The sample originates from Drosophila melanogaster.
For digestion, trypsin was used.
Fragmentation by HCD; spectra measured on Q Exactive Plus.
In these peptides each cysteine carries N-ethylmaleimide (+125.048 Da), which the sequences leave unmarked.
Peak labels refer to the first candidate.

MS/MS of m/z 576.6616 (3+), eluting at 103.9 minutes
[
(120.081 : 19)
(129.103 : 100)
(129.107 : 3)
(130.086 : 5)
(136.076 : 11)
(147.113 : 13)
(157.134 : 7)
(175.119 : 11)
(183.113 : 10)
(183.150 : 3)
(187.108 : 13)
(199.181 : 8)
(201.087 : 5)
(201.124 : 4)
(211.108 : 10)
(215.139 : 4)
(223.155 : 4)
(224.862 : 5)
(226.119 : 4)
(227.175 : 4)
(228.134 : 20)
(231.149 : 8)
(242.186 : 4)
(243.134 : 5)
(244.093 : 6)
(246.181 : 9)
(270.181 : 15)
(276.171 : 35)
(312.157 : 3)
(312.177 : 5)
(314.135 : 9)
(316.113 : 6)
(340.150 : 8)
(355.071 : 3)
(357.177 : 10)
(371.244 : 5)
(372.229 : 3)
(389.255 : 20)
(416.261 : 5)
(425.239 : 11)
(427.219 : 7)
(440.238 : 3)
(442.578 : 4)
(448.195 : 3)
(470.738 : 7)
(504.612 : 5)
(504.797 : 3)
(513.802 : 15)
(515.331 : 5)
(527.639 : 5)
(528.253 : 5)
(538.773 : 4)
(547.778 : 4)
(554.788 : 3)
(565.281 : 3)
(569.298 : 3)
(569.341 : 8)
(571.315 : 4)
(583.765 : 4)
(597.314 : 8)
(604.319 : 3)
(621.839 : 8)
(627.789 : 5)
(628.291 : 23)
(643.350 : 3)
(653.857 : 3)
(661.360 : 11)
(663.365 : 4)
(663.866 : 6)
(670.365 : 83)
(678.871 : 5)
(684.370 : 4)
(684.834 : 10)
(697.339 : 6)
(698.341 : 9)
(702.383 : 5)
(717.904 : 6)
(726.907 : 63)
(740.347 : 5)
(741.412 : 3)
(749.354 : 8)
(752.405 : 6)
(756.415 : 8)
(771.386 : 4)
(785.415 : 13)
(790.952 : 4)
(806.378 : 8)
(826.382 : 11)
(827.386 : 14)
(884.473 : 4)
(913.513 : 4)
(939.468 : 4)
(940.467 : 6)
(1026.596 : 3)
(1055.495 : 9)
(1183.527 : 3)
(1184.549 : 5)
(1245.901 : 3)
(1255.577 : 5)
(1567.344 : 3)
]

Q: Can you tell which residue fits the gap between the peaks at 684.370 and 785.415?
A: The spacing comes out at 101.045. That corresponds to threonine (T), residue mass 101.048.

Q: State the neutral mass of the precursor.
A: 1726.963 Da, i.e. (m/z − 1.00728) × 3.

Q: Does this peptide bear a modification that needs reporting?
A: No, none.

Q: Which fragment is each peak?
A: 147.113 is y1 +K, 246.181 is y2 +V, 569.341 is y5 +HSV, 684.370 is y6 +D, 785.415 is y7 +T, 913.513 is y8 +K, 1026.596 is y9 +L, 513.802 is y9^2, 571.315 is y10^2 +D, 621.839 is y11^2 +T, 670.365 is y12^2 +P, 726.907 is y13^2 +L, 790.952 is y14^2 +K, 527.639 is y14^3, 276.171 is b2 +FK, 389.255 is b3 +L, 702.383 is b6 +PTD, 129.103 is y1-H2O, 130.086 is y1-NH3, 504.797 is y9-H2O^2, 661.360 is y12-H2O^2, 717.904 is y13-H2O^2, 371.244 is b3-H2O, 372.229 is b3-NH3, 314.135 is PTD internal, 427.219 is LPTD internal, 120.081 is imm. F

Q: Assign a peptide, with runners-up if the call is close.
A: FKLPTDLKTDHSVVK
P(correct): 99%
Runners-up: none close
Probable co-eluting peptide: LNELAEDIEEQQHR/3 at m/z 575.28, with 175.119 is y1, 228.134 is b2, 312.177 is y2, 357.177 is b3, 440.238 is y3, 697.339 is y5, 826.382 is y6, 939.468 is y7, 1183.527 is y9